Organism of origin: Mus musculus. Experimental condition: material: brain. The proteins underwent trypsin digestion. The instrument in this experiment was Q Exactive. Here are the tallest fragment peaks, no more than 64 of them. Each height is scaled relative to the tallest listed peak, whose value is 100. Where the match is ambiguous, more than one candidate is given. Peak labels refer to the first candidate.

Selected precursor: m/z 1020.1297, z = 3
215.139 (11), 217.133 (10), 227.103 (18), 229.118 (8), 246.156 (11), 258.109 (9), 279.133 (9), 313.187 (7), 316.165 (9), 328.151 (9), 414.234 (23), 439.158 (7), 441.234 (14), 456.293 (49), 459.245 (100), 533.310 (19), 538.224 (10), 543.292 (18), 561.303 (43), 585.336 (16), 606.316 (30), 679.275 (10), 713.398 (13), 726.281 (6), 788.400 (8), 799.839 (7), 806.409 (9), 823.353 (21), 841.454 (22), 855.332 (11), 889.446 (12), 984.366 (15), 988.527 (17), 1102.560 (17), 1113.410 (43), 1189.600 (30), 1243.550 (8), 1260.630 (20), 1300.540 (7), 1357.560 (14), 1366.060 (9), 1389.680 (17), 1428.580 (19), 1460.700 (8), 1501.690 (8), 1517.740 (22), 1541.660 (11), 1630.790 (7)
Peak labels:
246.156,y2 +AR
456.293,y4 +PI
585.336,y5 +E
713.398,y6 +Q
841.454,y7 +Q
988.527,y8 +F
1102.560,y9 +N
1189.600,y10 +S
1260.630,y11 +A
1389.680,y12 +E
1460.700,y13 +A
1517.740,y14 +G
1630.790,y15 +L
439.158,b4
538.224,b5 +V
726.281,b7 +GM
855.332,b8 +E
984.366,b9 +E
1113.410,b10 +E
1357.560,b12 +PF
679.275,b12^2+
1428.580,b13 +A
1541.660,b14 +L
799.839,b15^2+ +G
227.103,internal EP
229.118,internal EV
258.109,internal QE
313.187,internal ALGA
316.165,internal PFA
Best match: DHGEVGMEEEPFALGAEASNFQQEPIAR
Est. probability: 99%
Other candidates: none close
Calculated mass: 3057.3774 Da | Mass error: -3.3 ppm | Bond coverage: 20 of 27 | Organism: Mus musculus